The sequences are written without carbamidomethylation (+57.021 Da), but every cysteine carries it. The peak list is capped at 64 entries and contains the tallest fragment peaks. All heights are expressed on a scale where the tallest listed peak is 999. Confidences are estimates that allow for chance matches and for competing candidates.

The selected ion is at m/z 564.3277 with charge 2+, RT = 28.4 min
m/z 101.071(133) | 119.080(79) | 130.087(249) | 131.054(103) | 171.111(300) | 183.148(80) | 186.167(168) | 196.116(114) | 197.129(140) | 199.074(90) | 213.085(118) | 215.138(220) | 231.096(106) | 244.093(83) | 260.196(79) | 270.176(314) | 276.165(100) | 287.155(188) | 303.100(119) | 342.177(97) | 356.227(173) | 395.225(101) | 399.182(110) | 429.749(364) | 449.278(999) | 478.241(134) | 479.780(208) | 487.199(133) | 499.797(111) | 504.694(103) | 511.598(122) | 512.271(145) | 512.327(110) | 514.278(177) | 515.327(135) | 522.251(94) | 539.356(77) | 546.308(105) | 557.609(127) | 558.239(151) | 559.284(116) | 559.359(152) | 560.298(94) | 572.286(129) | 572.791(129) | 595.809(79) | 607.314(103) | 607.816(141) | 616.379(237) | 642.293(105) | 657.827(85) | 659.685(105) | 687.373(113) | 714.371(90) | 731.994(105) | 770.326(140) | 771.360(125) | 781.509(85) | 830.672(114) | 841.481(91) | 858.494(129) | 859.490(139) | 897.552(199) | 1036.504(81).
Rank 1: ETPALTINRL (high, 90%)
Calculated mass: 1126.6346 Da | Precursor error: +5.5 ppm | Explained intensity: 25% | Cleavages seen: 5 of 9 | Protein: 3-ketoacyl-CoA thiolase, mitochondrial (ACAA2, P42765) | Residues: 82-91 | Cleavage: one end was not made by the enzyme | Order not shown by the fragments: P3-A4, I7-L10
Annotated peaks:
m/z 101.071(133) (unassigned) | 119.080(79) (unassigned) | 130.087(249) (unassigned) | 131.054(103) (unassigned) | 171.111(300) (unassigned) | 183.148(80) (unassigned) | 186.167(168) (unassigned) | 196.116(114) (unassigned) | 197.129(140) (unassigned) | 199.074(90) (unassigned) | 213.085(118) (b2-H2O+) | 215.138(220) (unassigned) | 231.096(106) (b2+) | 244.093(83) (unassigned) | 260.196(79) (unassigned) | 270.176(314) (unassigned) | 276.165(100) (unassigned) | 287.155(188) (unassigned) | 303.100(119) (unassigned) | 342.177(97) (unassigned) | 356.227(173) (y6-H2O++) | 395.225(101) (unassigned) | 399.182(110) (b4+) | 429.749(364) (unassigned) | 449.278(999) (y8++) | 478.241(134) (unassigned) | 479.780(208) (unassigned) | 487.199(133) (unassigned) | 499.797(111) (y9++) | 504.694(103) (unassigned) | 511.598(122) (unassigned) | 512.271(145) (b5+) | 512.327(110) (unassigned) | 514.278(177) (unassigned) | 515.327(135) (y4+) | 522.251(94) (unassigned) | 539.356(77) (unassigned) | 546.308(105) (unassigned) | 557.609(127) (unassigned) | 558.239(151) (unassigned) | 559.284(116) (unassigned) | 559.359(152) (unassigned) | 560.298(94) (unassigned) | 572.286(129) (unassigned) | 572.791(129) (unassigned) | 595.809(79) (unassigned) | 607.314(103) (unassigned) | 607.816(141) (unassigned) | 616.379(237) (y5+) | 642.293(105) (unassigned) | 657.827(85) (unassigned) | 659.685(105) (unassigned) | 687.373(113) (unassigned) | 714.371(90) (unassigned) | 731.994(105) (unassigned) | 770.326(140) (unassigned) | 771.360(125) (unassigned) | 781.509(85) (unassigned) | 830.672(114) (unassigned) | 841.481(91) (unassigned) | 858.494(129) (unassigned) | 859.490(139) (unassigned) | 897.552(199) (y8+) | 1036.504(81) (unassigned).

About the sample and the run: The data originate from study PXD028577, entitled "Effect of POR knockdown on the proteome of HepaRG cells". The origin of the sample is Homo sapiens. Recorded for this sample: strain: HepaRG; material: differentiated HepaRG cells. Digestion: trypsin. MS instrument: 6550 iFunnel Q-TOF LC/MS.